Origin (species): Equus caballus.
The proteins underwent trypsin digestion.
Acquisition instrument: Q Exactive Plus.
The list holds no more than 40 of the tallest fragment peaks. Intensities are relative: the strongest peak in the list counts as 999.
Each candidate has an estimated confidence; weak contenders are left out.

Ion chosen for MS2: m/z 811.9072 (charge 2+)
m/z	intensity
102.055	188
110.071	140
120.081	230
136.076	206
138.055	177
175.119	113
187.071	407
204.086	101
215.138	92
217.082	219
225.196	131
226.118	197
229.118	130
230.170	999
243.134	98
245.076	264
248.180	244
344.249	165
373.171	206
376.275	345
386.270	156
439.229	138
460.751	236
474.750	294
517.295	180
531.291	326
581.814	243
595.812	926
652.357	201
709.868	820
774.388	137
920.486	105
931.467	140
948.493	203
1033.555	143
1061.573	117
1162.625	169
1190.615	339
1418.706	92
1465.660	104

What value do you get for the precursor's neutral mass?
It is 1621.800 Da, since (m/z − 1.00728) × 2 gives that value.

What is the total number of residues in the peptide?
Number of residues: 12.

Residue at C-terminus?
Glycine, written G.

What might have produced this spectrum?
[TMT6plex]-RPC[Carbamidomethyl]FSALELDEG
Probability: 99%
Next best: nothing close

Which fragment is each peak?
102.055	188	Imm-E
110.071	140	?
120.081	230	Imm-F
136.076	206	?
138.055	177	?
175.119	113	?
187.071	407	y2-H2O+
204.086	101	?
215.138	92	LE-CO internal
217.082	219	DE-CO internal
225.196	131	?
226.118	197	?
229.118	130	LD internal
230.170	999	intact tag
243.134	98	LE internal
245.076	264	DE internal
248.180	244	?
344.249	165	?
373.171	206	?
376.275	345	?
386.270	156	b1+
439.229	138	?
460.751	236	?
474.750	294	b6++
517.295	180	?
531.291	326	b7++
581.814	243	?
595.812	926	b8++
652.357	201	b9++
709.868	820	b10++
774.388	137	b11++
920.486	105	?
931.467	140	b6-NH3+
948.493	203	b6+
1033.555	143	?
1061.573	117	b7+
1162.625	169	a8+
1190.615	339	b8+
1418.706	92	?
1465.660	104	?

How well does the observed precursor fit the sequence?
The calculated m/z equals 811.9059; accordingly, the error equals +1.6 ppm.

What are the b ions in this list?
b1, b6, b7, b8, b9, b10 and b11.